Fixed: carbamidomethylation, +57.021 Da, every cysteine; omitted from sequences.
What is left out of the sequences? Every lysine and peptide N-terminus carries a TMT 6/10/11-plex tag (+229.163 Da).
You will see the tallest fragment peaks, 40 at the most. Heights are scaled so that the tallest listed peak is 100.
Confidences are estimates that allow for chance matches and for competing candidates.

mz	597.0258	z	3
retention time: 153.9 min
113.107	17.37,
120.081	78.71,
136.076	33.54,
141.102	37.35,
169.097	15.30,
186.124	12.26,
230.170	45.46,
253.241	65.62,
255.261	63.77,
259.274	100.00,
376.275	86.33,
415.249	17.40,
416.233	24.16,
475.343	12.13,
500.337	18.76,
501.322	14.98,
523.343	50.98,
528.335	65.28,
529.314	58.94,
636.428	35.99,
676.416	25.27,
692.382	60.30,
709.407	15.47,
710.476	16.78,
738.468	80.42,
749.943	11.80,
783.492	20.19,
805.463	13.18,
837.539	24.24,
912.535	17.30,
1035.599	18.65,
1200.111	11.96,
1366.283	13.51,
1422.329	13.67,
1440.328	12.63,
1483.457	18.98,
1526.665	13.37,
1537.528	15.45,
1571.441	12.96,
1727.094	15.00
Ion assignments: {"376.275": "y1 +K", "475.343": "y2 +V", "676.416": "y4 +SN", "805.463": "y5 +E", "415.249": "b2 +AN", "528.335": "b3 +L", "738.468": "b5 +PI", "837.539": "b6 +V", "500.337": "a3", "710.476": "a5", "120.081": "immonium F", "230.170": "whole tag"}
Rank 1: ANLPIVFESNVK
Estimated confidence: 0.99
Other contenders: n/a
Molecular formula: C77[13C]8H139N17[15N]2O22 | Mass error: +0.3 ppm | Matched intensity: 38% | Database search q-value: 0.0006 | Taxon: Mytilus galloprovincialis | Order not shown by the fragments: A1-N2, P4-I5, S9-N10

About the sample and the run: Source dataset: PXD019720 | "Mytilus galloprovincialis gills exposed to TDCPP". Sample: Mytilus galloprovincialis. Enzymatic digestion was performed using trypsin. Instrument = LTQ Orbitrap Elite.